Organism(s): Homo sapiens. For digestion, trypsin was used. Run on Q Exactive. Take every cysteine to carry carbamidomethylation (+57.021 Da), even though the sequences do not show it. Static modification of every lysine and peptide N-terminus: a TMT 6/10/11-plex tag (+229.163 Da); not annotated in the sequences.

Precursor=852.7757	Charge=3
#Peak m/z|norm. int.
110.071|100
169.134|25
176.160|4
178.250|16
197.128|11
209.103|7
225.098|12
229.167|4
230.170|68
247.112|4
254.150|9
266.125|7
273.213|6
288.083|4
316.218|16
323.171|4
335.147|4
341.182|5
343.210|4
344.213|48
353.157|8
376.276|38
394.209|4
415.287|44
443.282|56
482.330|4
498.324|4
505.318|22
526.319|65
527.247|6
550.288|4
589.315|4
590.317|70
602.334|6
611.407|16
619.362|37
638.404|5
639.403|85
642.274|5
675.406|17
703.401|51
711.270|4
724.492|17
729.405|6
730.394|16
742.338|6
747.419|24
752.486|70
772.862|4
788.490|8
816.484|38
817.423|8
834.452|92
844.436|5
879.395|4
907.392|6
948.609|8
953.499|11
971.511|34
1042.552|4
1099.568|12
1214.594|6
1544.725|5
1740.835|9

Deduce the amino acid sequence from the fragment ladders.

The precursor ion (m/z 852.7757, charge 3+) has a neutral mass of 2555.305 Da.

Beginning at water plus a proton (19.018), read the y ions from the C-terminus:
y1 376.276: +357.258 = K(+229.16)
y2 505.318: +129.042 = E
y3 619.362: +114.044 = N
y4 747.419: +128.057 = Q
y5 834.452: +87.033 = S
y6 971.511: +137.059 = H
y7 1042.552: +71.041 = A
y8 1099.568: +57.016 = G
y9 1214.594: +115.026 = D
y 1544.725: +330.131 = unidentified residues
y 1740.835: +196.110 = maybe P + V; order not shown
Mass difference, last y ion to MH+: 815.48 = unidentified residues

b ladder from the N-terminus, baseline proton = 1.007:
b1 344.213: +343.206 = N with the terminal +229.16
b2 443.282: +99.069 = V
b3 590.317: +147.035 = M(+15.99)
b4 703.401: +113.084 = L/I
b5 816.484: +113.083 = L/I

Partial sequence: NVM(ox)LL<196.110><330.131>DGAHSQNEK. Any L could be I.

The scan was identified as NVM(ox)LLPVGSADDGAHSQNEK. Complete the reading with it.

The gap of 196.110 is PV, calculated 196.121.
The gap of 330.131 is GSAD, calculated 330.118.
Whole peptide: calculated 2555.306 Da, measured 2555.305.

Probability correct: 0.99
Fragment ions:
376.276 y1
505.318 y2
619.362 y3
747.419 y4
834.452 y5
971.511 y6
1042.552 y7
1099.568 y8
550.288 y8^2
1214.594 y9
1544.725 y13
772.862 y13^2
1740.835 y15
344.213 b1
443.282 b2
590.317 b3
703.401 b4
816.484 b5
602.334 y3-NH3
729.405 y4-H2O
730.394 y4-NH3
817.423 y5-NH3
953.499 y6-H2O
526.319 b3-CH4SO
639.403 b4-CH4SO
752.486 b5-CH4SO
948.609 b7-CH4SO
316.218 a1
415.287 a2
675.406 a4
788.490 a5
169.134 internal PV-CO
197.128 internal PV
209.103 internal AH
225.098 internal HS
247.112 internal VM(ox)
254.150 internal PVG
266.125 internal GAH
288.083 internal DDG
335.147 internal HSQ-H2O
341.182 internal PVGS
353.157 internal HSQ
527.247 internal PVGSAD
110.071 imm(H)
230.170 cleaved tag